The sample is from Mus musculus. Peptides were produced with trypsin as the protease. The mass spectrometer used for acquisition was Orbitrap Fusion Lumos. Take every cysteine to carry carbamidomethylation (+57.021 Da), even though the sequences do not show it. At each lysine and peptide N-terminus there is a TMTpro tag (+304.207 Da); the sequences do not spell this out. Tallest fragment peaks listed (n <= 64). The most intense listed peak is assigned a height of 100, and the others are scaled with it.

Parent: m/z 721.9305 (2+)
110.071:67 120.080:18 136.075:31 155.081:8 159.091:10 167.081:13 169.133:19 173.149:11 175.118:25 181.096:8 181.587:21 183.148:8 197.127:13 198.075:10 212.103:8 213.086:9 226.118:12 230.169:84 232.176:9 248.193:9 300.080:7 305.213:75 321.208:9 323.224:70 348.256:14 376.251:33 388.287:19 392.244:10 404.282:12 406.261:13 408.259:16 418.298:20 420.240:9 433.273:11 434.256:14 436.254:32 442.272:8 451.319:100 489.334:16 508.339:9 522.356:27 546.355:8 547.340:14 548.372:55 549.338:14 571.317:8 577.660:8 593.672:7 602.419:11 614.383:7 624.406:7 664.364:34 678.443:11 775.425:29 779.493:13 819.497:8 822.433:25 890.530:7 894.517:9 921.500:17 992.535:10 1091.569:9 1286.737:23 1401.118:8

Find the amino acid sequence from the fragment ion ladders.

The 2+ precursor at m/z 721.9305 corresponds to a neutral mass of 1441.846 Da.

y ions read from the C-terminal end; the starting point is water plus a proton (19.018):
y1 451.319: +432.301 = K(+304.21)
y2 522.356: +71.037 = A
y ion 678.443: +156.087 = a gap, perhaps R, or G + V
y ion 779.493: +101.050 = T
y ion 894.517: +115.024 = D
Delta mass, final y ion to intact peptide (MH+): 548.34 = a gap, perhaps F + P, or L/I + M, after taking off the terminal +304.21

b-ion ladder, read starting at the N-terminus, from a single proton (1.007):
b1 436.254: +435.247 = M with the terminal +304.21
b2 549.338: +113.084 = L/I
b3 664.364: +115.026 = D
b5 822.433: +158.069 = a gap, perhaps A + S, or G + T
b6 921.500: +99.067 = V
b7 992.535: +71.035 = A
Gap from the last b ion to MH+ - H2O: 432.31 = K(+304.21)

Joining the ladders at b 822.433 and y 678.443: 57.01 = G

Peptide: MLDTGVAK | calculated mass: 1441.846 Da. The steps do not tell L from I, so the letters chosen there are not shown by the ladders.

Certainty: 99%
Fragment ions:
451.319  y1
522.356  y2
678.443  y4
779.493  y5
894.517  y6
436.254  b1
549.338  b2
664.364  b3
822.433  b5
921.500  b6
992.535  b7
408.259  a1
305.213  whole tag